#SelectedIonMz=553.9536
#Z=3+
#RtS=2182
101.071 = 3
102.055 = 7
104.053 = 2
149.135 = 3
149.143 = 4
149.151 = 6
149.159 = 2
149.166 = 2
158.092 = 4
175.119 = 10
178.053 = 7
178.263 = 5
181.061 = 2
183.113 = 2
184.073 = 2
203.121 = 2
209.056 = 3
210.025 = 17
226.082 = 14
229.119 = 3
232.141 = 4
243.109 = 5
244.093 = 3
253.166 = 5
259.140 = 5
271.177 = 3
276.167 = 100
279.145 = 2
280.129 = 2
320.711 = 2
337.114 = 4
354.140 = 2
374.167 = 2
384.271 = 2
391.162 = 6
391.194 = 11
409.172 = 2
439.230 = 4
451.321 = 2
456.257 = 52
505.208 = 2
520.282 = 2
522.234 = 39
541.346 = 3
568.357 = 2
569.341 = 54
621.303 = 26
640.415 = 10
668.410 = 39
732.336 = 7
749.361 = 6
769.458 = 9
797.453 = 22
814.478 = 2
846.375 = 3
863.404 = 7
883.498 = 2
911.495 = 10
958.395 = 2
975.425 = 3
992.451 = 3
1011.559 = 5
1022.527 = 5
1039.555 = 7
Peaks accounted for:
175.119	y1
276.167	y2
391.194	y3
522.234	y4
621.303	y5
749.361	y6
863.404	y7
992.451	y8
456.257	b4
569.341	b5
668.410	b6
797.453	b7
911.495	b8
1039.555	b9
520.282	b9++
158.092	y1-NH3
259.140	y2-NH3
374.167	y3-NH3
505.208	y4-NH3
732.336	y6-NH3
846.375	y7-NH3
975.425	y8-NH3
253.166	b2-NH3
439.230	b4-NH3
1022.527	b9-NH3
541.346	a5
640.415	a6
769.458	a7
883.498	a8
1011.559	a9
226.082	int(EN-H2O)
229.119	int(DI)
243.109	int(NQ)
244.093	int(EN)
101.071	imm Q
102.055	imm E
104.053	imm M
Peptide matches:
#1 IRADIVENQVMDTR (confidence 99%)
Modifications: none; Elemental formula: C68H118N22O24S; Precursor error: -1.2 ppm; Share of listed intensity explained: 84%; Bonds covered: 10 of 13; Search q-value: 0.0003; Order not shown by the fragments: I1-D4

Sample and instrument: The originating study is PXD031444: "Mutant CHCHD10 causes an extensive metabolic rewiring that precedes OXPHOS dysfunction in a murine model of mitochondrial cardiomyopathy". Sample: Mus musculus. Conditions of this sample: material: heart. Protease for the digest: trypsin. Fragmentation by HCD; spectra measured on Orbitrap Fusion Lumos.